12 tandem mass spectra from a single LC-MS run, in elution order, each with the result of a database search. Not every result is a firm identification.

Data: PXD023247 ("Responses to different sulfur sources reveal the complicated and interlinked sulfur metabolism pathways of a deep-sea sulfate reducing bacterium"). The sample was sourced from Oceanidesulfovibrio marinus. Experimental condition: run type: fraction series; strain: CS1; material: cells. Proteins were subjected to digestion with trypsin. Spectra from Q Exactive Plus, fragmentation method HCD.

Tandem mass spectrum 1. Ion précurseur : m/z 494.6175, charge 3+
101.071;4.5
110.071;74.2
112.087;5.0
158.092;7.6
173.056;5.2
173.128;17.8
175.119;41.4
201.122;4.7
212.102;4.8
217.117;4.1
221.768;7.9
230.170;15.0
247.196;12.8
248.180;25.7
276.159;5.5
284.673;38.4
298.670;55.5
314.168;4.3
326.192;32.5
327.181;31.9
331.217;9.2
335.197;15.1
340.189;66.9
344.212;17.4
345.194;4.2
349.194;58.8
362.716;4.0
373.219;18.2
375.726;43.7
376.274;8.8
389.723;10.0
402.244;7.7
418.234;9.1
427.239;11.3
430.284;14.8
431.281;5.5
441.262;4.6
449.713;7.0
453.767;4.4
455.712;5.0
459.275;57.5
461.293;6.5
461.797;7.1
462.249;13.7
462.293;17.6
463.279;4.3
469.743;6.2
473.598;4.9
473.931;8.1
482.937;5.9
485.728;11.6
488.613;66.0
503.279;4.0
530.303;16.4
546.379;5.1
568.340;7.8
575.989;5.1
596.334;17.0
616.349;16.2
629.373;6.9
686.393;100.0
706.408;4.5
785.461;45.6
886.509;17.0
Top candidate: [+229.1629]-TQHTVGVQNIR - very strong
Mods: a TMT 6/10/11-plex tag on the N-terminus
Calculated monoisotopic mass: 1480.8313 Da
Precursor error: -0.4 ppm
Matched intensity: 63%
Backbone bonds with an ion: 9 of 10
Protein match: Formate dehydrogenase-N subunit alpha (fdnG, A0ABX6NFB8)
Precursor neutral mass: 1480.831 Da
What each peak is: y6 686.39, H immonium 110.07, b4-H2O++ 340.19, prec-H2O+++ 488.61, b4++ 349.19, b2 459.28, b3++ 298.67, y7 785.46, y1 175.12, internal TV-CO 173.13, b3 596.33, y8 886.51, y4 530.30, tag ion 230.17, b6++ 427.24, b5-H2O++ 389.72, b1 331.22, b6-H2O++ 418.23, a3 568.34, y3 402.24, y1-NH3 158.09, y5 629.37, a2 431.28, R-NH3 immonium 112.09, internal TV 201.12, b2-H2O 441.26, Q immonium 101.07, y9-H2O++ 503.28

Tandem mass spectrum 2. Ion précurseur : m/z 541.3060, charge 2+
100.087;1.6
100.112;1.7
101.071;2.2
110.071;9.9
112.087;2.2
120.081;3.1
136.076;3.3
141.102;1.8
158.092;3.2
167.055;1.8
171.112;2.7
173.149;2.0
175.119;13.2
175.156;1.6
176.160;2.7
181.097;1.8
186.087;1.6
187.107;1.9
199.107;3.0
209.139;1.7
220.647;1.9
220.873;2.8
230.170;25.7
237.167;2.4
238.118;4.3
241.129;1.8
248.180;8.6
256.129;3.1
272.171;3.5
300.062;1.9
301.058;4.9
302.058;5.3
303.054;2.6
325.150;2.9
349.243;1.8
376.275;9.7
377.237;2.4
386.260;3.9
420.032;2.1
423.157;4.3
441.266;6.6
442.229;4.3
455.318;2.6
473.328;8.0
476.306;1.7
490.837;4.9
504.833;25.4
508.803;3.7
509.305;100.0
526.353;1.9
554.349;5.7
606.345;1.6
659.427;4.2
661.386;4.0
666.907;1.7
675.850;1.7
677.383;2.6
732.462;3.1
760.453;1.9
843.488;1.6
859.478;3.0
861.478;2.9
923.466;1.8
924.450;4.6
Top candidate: [+229.1629]-FVGQVM[+15.9949]R - moderate
Precursor neutral mass: 1080.597 Da
What each peak is: prec-CH4SO++ 509.31, tag ion 230.17, y1 175.12, b4 661.39, y1-NH3 158.09, F immonium 120.08, a5 732.46, b1 377.24, Q immonium 101.07, R-NH3 immonium 112.09, b5 760.45, a1 349.24, b2 476.31, b6-CH4SO 843.49

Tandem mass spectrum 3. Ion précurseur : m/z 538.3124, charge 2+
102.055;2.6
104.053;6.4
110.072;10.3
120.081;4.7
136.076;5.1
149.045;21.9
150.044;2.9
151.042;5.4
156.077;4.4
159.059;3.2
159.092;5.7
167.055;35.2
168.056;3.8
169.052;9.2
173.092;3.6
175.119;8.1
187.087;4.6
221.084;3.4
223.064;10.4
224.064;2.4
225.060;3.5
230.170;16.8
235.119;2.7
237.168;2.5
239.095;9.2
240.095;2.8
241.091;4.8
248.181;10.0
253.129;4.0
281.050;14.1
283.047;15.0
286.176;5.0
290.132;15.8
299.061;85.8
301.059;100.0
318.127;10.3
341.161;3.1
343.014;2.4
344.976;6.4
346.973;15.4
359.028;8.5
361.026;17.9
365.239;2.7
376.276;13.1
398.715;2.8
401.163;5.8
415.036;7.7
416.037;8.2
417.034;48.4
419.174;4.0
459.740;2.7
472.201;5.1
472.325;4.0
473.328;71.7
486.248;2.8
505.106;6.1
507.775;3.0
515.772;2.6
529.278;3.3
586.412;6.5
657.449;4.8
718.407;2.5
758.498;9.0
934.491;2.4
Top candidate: MWTALPK[+229.1629] - very strong
Mods: a TMT 6/10/11-plex tag on K7
Calculated monoisotopic mass: 1074.6099 Da
Precursor error: +0.3 ppm
Matched intensity: 25%
Backbone bonds with an ion: 5 of 6
Precursor neutral mass: 1074.610 Da
What each peak is: y2 473.33, tag ion 230.17, a2 290.13, y1 376.28, b2 318.13, y5 758.50, y3 586.41, M immonium 104.05, b3-H2O 401.16, W immonium 159.09, b4-H2O 472.20, internal TAL 286.18, y4 657.45, b3 419.17

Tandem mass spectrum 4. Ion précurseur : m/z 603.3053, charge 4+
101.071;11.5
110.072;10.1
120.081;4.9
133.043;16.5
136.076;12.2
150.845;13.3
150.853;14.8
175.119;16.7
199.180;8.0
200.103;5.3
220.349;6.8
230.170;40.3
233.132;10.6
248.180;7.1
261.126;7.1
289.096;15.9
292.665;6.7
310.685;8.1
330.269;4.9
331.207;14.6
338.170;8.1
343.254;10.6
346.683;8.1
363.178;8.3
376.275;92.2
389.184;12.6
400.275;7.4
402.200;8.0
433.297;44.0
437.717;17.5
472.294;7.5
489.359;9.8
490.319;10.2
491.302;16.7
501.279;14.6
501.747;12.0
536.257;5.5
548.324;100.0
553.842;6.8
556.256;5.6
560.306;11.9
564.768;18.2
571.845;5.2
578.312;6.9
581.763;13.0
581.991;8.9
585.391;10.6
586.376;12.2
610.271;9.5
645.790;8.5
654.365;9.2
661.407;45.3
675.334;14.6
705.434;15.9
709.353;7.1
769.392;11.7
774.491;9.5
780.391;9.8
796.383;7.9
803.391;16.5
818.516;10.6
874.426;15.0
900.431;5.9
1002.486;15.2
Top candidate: [+229.1629]-IGC[+57.0215]DQAQC[+57.0215]GAC[+57.0215]SVIIN[+0.9840]GK[+229.1629] - very strong
Mods: a TMT 6/10/11-plex tag on the N-terminus, carbamidomethylation on C3, carbamidomethylation on C8, carbamidomethylation on C11, deamidation on N16 and a TMT 6/10/11-plex tag on K18
Calculated monoisotopic mass: 2409.1856 Da
Precursor error: +2.7 ppm
Matched intensity: 52%
Backbone bonds with an ion: 12 of 17
Precursor neutral mass: 2409.192 Da
What each peak is: y3 548.32, y1 376.28, y4 661.41, y2 433.30, tag ion 230.17, b5 803.39, C(cam) immonium 133.04, internal QC[+57.0215] 289.10, b7 1002.49, b6 874.43, b4 675.33, y4++ 331.21, b3 560.31, Q immonium 101.07, b1 343.25, y5 774.49, b2 400.28, internal QA 200.10

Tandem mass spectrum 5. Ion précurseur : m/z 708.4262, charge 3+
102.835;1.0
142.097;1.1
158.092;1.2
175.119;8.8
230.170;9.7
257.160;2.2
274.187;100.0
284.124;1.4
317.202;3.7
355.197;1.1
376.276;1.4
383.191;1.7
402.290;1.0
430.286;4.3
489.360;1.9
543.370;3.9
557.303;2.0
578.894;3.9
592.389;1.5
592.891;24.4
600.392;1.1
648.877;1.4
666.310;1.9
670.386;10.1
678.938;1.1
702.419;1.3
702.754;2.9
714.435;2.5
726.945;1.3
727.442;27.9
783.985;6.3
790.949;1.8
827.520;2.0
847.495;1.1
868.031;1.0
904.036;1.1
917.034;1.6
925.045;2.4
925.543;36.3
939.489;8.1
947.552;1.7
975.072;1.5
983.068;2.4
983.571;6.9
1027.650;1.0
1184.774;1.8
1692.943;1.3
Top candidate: [+229.1629]-SLIGNLK[+229.1629]PGDIPADVR - very strong
Mods: a TMT 6/10/11-plex tag on the N-terminus and a TMT 6/10/11-plex tag on K7
Calculated monoisotopic mass: 2122.2516 Da
Precursor error: +2.4 ppm
Matched intensity: 90%
Backbone bonds with an ion: 12 of 15
Protein match: sulfate adenylyltransferase (sat, A0A6P1ZKR7)
Precursor neutral mass: 2122.257 Da
What each peak is: y2 274.19, b14++ 925.54, b10++ 727.44, b7++ 592.89, y6 670.39, tag ion 230.17, y1 175.12, y9 939.49, b11++ 783.99, b2 430.29, b3 543.37, b1 317.20, prec-NH3+++ 702.75, b5 714.44, y2-NH3 257.16, y5 557.30, b6 827.52, y13++ 790.95, b7 1184.77, internal PGDI 383.19, b14-NH3++ 917.03, b15++ 975.07, internal PAD 284.12, y10++ 648.88, prec-H2O+++ 702.42, y1-NH3 158.09, y15++ 904.04, b4 600.39, y14++ 847.50, b13++ 868.03, a2 402.29

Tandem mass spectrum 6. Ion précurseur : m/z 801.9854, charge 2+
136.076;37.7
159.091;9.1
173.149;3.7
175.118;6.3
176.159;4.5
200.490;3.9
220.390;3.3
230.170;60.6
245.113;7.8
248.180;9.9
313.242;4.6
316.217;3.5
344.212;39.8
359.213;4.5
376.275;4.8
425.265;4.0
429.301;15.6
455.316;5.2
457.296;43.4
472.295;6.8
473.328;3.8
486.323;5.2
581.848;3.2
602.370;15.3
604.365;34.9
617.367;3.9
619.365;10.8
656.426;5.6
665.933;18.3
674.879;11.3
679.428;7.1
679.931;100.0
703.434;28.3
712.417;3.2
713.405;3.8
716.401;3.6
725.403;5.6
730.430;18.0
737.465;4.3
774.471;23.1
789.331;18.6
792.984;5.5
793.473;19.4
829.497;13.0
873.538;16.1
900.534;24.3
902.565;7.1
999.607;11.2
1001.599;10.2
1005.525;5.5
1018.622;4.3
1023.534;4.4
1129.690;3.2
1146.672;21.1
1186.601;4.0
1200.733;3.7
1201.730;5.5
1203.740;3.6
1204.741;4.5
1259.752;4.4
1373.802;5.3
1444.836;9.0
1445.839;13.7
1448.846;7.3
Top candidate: [+229.1629]-NIFVAVQK[+229.1629]PE - very strong
Mods: a TMT 6/10/11-plex tag on the N-terminus and a TMT 6/10/11-plex tag on K8
Calculated monoisotopic mass: 1601.9547 Da
Precursor error: +1.0 ppm
Matched intensity: 66%
Backbone bonds with an ion: 8 of 9
Protein match: Methyltransferase domain-containing protein (E8L03_13070, A0ABX6NGP2)
Precursor neutral mass: 1601.956 Da
What each peak is: b8++ 679.93, tag ion 230.17, b2 457.30, b1 344.21, b3 604.37, b4 703.43, y6 900.53, b5 774.47, y8 1146.67, prec-NH3++ 793.47, y4 730.43, b6 873.54, a2 429.30, y3 602.37, y5 829.50, y7 999.61, b7 1001.60, y2 245.11, internal AVQK[+229.1629] 656.43, prec-H2O++ 792.98, internal K[+229.1629]P 455.32, internal QK[+229.1629] 486.32, y9 1259.75, y4-NH3 713.41, a1 316.22, y4-H2O 712.42

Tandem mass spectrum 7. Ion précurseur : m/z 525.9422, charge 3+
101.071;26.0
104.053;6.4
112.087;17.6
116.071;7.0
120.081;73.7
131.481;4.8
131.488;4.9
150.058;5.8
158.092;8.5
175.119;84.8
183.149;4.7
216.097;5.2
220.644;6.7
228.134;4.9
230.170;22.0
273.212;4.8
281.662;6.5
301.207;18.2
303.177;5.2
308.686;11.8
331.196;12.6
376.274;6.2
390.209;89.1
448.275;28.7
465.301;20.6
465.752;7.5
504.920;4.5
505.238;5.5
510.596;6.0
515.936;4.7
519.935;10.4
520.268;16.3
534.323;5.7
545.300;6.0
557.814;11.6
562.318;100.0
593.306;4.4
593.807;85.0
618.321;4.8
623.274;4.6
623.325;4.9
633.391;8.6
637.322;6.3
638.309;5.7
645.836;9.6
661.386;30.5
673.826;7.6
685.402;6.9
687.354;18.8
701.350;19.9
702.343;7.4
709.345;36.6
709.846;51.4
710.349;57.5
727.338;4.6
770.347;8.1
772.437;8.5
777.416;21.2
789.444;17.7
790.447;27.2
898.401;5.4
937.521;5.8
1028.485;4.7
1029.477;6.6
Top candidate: unassigned
Precursor neutral mass: 1574.805 Da

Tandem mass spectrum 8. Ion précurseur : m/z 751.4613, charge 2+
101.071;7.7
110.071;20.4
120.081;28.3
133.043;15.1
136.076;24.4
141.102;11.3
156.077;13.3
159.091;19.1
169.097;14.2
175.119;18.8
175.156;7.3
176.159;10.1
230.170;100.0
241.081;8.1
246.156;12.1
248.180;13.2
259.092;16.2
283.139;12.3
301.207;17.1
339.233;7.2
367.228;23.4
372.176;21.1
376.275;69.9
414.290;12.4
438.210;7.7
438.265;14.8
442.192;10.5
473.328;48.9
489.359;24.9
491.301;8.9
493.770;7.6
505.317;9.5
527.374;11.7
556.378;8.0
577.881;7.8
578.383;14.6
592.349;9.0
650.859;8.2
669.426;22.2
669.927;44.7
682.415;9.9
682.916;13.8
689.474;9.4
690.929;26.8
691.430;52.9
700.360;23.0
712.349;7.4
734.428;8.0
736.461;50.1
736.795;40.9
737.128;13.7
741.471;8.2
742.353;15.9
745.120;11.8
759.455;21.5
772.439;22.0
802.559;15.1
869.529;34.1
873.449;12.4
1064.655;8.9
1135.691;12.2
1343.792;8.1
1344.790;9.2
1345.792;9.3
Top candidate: [+229.1629]-HAFDLSLLK[+229.1629] - very strong
Mods: a TMT 6/10/11-plex tag on the N-terminus and a TMT 6/10/11-plex tag on K9
Calculated monoisotopic mass: 1500.9070 Da
Precursor error: +0.7 ppm
Matched intensity: 30%
Backbone bonds with an ion: 6 of 8
Protein match: Phenylalanine--tRNA ligase beta subunit (pheT, A0ABX6NKZ4)
Precursor neutral mass: 1500.908 Da
What each peak is: tag ion 230.17, y1 376.28, F immonium 120.08, y2 489.36, b1 367.23, b4 700.36, H immonium 110.07, y5 802.56, b2 438.27, y8 1135.69, y4 689.47, y7 1064.66, a1 339.23

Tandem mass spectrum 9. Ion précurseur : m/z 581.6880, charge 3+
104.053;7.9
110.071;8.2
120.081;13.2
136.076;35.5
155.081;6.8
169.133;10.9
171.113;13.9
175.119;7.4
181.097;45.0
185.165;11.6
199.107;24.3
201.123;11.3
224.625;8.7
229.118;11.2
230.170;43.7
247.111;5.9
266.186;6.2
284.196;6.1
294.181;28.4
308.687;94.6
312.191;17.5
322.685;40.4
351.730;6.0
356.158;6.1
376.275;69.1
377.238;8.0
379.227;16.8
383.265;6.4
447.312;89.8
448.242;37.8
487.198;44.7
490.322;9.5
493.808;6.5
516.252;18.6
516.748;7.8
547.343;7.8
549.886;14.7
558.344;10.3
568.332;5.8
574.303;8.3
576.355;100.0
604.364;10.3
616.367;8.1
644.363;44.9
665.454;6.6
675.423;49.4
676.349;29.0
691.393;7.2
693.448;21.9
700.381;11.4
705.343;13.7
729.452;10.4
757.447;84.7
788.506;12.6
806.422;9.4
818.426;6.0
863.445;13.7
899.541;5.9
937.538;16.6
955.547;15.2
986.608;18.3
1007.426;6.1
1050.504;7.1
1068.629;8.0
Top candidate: [+229.1629]-AM[+15.9949]PVIPTLVEAK[+229.1629] - very strong
Mods: a TMT 6/10/11-plex tag on the N-terminus, oxidation on M2 and a TMT 6/10/11-plex tag on K12
Calculated monoisotopic mass: 1742.0418 Da
Precursor error: +0.2 ppm
Matched intensity: 60%
Backbone bonds with an ion: 8 of 11
Precursor neutral mass: 1742.042 Da
What each peak is: y3 576.36, y2 447.31, b5 757.45, y1 376.28, y4 675.42, internal PT-H2O 181.10, b4 644.36, tag ion 230.17, b2 448.24, internal IPT-H2O 294.18, internal PT 199.11, b5-CH4SO 693.45, y7 986.61, internal IPT 312.19, b7-H2O 937.54, b7 955.55, internal PT-CO 171.11, y5 788.51, internal VE-CO 201.12, internal VE 229.12, a5 729.45, y3-H2O 558.34, a4 616.37, b8 1068.63, M immonium 104.05, y7++ 493.81

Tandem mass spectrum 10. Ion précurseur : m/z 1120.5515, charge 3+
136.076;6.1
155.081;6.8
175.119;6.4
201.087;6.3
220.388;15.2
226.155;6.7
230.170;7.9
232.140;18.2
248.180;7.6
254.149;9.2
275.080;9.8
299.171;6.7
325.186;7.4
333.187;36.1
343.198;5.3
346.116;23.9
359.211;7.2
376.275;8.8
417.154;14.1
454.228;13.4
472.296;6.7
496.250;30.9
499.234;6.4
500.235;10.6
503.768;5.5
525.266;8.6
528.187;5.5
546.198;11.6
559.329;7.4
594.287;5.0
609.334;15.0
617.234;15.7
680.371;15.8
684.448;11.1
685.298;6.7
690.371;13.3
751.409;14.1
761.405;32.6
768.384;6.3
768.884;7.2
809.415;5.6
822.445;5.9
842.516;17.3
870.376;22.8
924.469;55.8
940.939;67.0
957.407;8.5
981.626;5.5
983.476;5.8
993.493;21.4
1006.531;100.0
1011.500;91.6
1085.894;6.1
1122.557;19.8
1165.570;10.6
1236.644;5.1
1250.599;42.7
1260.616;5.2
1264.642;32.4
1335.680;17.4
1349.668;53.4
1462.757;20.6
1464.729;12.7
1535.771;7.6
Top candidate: [+229.1629]-ELSMAYSP[+15.9949]GVAEAC[+57.0215]NAIVEDPSAAALYTGR at M+1 - strong
Mods: a TMT 6/10/11-plex tag on the N-terminus, oxidation on P8 and carbamidomethylation on C14
Calculated monoisotopic mass: 3357.6060 Da
Matched intensity: 61%
Backbone bonds with an ion: 19 of 29
Precursor neutral mass: 3358.633 Da (M+1 peak)
What each peak is: y10 1006.53, b7 1011.50, b6 924.47, y13 1349.67, y12 1250.60, y3 333.19, b5 761.41, y4 496.25, internal AC[+57.0215]N 346.12, b7-H2O 993.49, y14 1462.76, y2 232.14, y6 680.37, y5 609.33, internal AC[+57.0215]NA 417.15, y7 751.41, b4 690.37, internal C[+57.0215]N 275.08, tag ion 230.17, b3 559.33, b1 359.21, internal NAI 299.17, b2 472.30, y1 175.12, internal SP[+15.9949] 201.09, Y immonium 136.08, y8 822.45, y10++ 503.77

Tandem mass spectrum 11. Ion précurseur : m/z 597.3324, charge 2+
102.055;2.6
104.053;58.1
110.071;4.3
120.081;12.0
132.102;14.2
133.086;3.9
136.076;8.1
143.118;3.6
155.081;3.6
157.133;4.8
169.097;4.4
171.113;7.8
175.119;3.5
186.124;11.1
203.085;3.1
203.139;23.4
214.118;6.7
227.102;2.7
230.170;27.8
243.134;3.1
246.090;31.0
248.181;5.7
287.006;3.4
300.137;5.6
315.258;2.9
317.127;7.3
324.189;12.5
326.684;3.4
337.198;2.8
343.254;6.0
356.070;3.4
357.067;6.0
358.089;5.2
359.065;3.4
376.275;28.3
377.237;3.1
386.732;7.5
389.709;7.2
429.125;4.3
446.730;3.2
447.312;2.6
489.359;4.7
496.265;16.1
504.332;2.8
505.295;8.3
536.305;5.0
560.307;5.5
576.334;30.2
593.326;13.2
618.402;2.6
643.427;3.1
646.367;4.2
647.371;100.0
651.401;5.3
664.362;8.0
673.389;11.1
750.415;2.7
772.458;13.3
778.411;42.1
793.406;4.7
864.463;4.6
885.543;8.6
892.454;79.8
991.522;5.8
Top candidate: [+229.1629]-FGAAAMNVAL - very strong
Mods: a TMT 6/10/11-plex tag on the N-terminus
Calculated monoisotopic mass: 1192.6477 Da
Precursor error: +2.1 ppm
Matched intensity: 65%
Backbone bonds with an ion: 8 of 9
Protein match: Nitroreductase domain-containing protein (DQK91_16410, A0A6P1ZDI9)
Precursor neutral mass: 1192.650 Da
What each peak is: b5 647.37, b7 892.45, M immonium 104.05, b6 778.41, internal MN 246.09, b4 576.33, tag ion 230.17, y2 203.14, y1 132.10, F immonium 120.08, internal NV-CO 186.12, b3 505.30, internal VA 171.11, internal AMN 317.13, internal NV 214.12, b8 991.52, a7 864.46, internal VA-CO 143.12, b1 377.24, internal AM 203.09, a6 750.42

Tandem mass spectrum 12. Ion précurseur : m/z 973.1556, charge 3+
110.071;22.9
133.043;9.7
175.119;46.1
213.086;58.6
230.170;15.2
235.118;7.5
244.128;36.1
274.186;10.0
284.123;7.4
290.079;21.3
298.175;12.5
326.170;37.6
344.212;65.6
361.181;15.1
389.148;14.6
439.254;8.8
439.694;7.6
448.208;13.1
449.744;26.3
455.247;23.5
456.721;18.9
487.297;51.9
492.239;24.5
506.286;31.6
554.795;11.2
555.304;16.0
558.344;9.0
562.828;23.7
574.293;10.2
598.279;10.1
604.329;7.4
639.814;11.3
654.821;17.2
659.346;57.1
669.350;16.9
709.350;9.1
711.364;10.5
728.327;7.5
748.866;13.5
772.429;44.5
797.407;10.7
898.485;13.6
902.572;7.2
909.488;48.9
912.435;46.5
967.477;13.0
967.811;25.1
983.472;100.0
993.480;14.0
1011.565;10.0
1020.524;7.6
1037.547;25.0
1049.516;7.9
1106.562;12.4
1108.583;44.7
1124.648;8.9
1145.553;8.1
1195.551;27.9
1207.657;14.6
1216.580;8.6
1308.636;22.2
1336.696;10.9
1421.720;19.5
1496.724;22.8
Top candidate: [+229.1629]-NPNNQDAPDLIC[+57.0215]EVAQHLGDNVVR - very strong
Mods: a TMT 6/10/11-plex tag on the N-terminus and carbamidomethylation on C12
Calculated monoisotopic mass: 2916.4351 Da
Precursor error: +3.4 ppm
Matched intensity: 72%
Backbone bonds with an ion: 19 of 23
Protein match: ATP synthase subunit beta (atpD, A0A6P1ZNR4)
Precursor neutral mass: 2916.445 Da
What each peak is: b7 983.47, b1 344.21, internal PD 213.09, y6 659.35, y4 487.30, y8 909.49, b6 912.44, y1 175.12, y10 1108.58, y7 772.43, internal PDL 326.17, b9 1195.55, prec-NH3+++ isotope 967.81, y9 1037.55, y8++ 455.25, H immonium 110.07, y13 1496.72, b10 1308.64, internal C[+57.0215]E 290.08, b11 1421.72, b4 669.35, b3 555.30, tag ion 230.17, y11 1207.66, internal C[+57.0215]EV 389.15, y13++ 748.87, prec-NH3+++ 967.48, y10++ 554.80, y12 1336.70, b5 797.41, y2 274.19, C(cam) immonium 133.04, internal PDLI 439.25, y9-NH3 1020.52, internal PDLIC[+57.0215]E 728.33, y11++ 604.33, internal DAP 284.12